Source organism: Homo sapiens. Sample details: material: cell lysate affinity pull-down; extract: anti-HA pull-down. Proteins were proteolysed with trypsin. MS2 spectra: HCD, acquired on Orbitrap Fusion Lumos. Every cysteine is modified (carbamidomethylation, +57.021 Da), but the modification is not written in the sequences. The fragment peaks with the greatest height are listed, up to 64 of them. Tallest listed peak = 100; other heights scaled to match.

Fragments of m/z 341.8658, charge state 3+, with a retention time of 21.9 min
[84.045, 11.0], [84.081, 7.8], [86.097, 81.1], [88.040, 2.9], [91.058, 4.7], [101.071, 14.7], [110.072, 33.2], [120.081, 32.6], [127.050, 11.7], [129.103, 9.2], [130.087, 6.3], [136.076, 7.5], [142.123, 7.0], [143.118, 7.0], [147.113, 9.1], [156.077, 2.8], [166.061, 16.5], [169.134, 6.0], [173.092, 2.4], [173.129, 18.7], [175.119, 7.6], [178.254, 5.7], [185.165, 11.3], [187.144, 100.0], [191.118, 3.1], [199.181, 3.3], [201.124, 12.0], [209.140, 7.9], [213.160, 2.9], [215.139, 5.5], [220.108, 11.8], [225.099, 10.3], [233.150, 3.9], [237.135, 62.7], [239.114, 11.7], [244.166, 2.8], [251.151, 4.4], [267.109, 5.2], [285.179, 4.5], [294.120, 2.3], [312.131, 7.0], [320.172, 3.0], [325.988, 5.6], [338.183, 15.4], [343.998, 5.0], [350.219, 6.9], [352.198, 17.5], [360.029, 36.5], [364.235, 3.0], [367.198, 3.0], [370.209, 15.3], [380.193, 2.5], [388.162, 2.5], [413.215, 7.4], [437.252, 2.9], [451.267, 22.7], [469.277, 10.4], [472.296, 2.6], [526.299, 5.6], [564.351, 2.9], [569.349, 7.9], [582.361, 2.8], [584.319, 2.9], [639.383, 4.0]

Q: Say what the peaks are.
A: 86.10 (L/I immonium); 110.07 (H immonium); 84.05 (E-H2O immonium); 129.10 (y1-H2O); 147.11 (y1); 84.08 (K-NH3 immonium); 413.22 (y3); 130.09 (y1-NH3); 526.30 (y4); 639.38 (y5); 367.20 (b4-H2O); 88.04 (D immonium)

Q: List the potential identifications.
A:
- GDIVIIHEK, 95%

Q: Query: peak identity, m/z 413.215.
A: The peak at m/z 413.215 is the ion y3, which here means the last 3 residues (HEK), charge 1+.

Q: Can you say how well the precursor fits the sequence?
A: Calculated m/z: 341.8660; error: -0.5 ppm.